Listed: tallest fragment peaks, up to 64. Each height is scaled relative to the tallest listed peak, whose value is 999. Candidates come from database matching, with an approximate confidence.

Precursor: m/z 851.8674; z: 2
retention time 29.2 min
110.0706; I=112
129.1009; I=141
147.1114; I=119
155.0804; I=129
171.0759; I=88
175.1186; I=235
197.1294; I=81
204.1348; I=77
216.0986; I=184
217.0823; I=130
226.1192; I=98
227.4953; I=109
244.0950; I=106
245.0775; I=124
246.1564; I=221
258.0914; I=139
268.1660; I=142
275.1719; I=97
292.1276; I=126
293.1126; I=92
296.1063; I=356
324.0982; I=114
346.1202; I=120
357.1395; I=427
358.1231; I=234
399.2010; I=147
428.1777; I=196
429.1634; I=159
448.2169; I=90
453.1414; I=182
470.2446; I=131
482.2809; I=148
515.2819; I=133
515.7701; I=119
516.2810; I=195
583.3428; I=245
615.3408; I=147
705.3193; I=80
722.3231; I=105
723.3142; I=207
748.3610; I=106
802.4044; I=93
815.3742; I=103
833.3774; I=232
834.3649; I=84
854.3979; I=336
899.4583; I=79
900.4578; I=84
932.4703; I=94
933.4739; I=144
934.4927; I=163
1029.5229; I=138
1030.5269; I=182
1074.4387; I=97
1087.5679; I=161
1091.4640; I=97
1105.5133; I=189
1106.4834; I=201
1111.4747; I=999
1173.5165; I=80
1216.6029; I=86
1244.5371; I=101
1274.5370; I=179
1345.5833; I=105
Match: SEELAVN[Ammonia-loss]DDLADSDAR
Estimated confidence: doubtful, 25%
Fragment matches:
175.1186  y(1)
217.0823  b(2)
246.1564  y(2)
346.1202  b(3)
448.2169  y(4)
1074.4387  y(10)
1173.5165  y(11)
1244.5371  y(12)

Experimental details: Material from Bos taurus was analysed. Sample details: strain: Holstein; material: rumen epithelium. The sample was digested using trypsin. Data were collected with HCD fragmentation on Q Exactive HF.